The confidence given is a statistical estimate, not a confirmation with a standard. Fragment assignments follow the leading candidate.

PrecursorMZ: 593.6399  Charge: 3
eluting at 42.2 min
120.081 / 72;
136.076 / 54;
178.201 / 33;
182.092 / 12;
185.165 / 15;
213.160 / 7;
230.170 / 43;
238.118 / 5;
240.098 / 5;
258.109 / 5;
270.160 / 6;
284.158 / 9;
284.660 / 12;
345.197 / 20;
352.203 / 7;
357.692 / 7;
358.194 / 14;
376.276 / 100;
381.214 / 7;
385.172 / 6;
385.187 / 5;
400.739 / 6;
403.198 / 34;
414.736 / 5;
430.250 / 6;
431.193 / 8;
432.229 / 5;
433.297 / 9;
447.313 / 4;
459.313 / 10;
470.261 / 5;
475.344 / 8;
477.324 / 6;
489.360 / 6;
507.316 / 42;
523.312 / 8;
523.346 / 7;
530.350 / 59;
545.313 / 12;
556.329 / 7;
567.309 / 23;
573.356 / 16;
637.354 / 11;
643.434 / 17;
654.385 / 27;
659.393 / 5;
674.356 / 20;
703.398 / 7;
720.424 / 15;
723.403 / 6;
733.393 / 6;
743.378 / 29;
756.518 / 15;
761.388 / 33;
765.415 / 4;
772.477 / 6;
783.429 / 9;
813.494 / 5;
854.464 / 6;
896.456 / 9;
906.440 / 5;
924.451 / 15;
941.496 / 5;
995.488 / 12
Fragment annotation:
376.276: y1 +K(tmt)
523.312: y2 +M(ox)
637.354: y3 +N
345.197: b1 +(tmt)-N(deam)
432.229: b2 +S
545.313: b3 +L
674.356: b4 +E
761.388: b5 +S
924.451: b6 +Y
995.488: b7 +A
459.313: y2-64
573.356: y3-64
720.424: y4-64
743.378: b5-18
906.440: b6-18
733.393: a5
896.456: a6
120.081: F immonium
136.076: Y immonium
230.170: whole tag
Interpretation: (tmt)-N(deam)SLESYAFNM(ox)K(tmt)
Reliability: 0.99
Close rivals: none
Mods: a TMT 6/10/11-plex tag on the N-terminus, deamidation on N1, oxidation on M10 and a TMT 6/10/11-plex tag on K11
Mass error: +0.9 ppm
Bonds covered: 10 of 10
Protein: Heat shock cognate 71 kDa protein (Hspa8, P63017)
Protein positions: 540-550
Organism: Mus musculus
Measured neutral mass: 1777.898 Da
Residues the ladder does not order: none

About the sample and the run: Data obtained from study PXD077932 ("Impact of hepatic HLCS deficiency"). organism=Mus musculus. Experimental condition: run type: fraction series; material: liver; genotype: Hlcs floxed; time: 24 h fasted; tmt mix: eGFP-injected control and iCre-injected Hlcs liver knockout; fraction: 1. Cleaved with trypsin. Fragmentation: HCD; instrument: Orbitrap Fusion Lumos.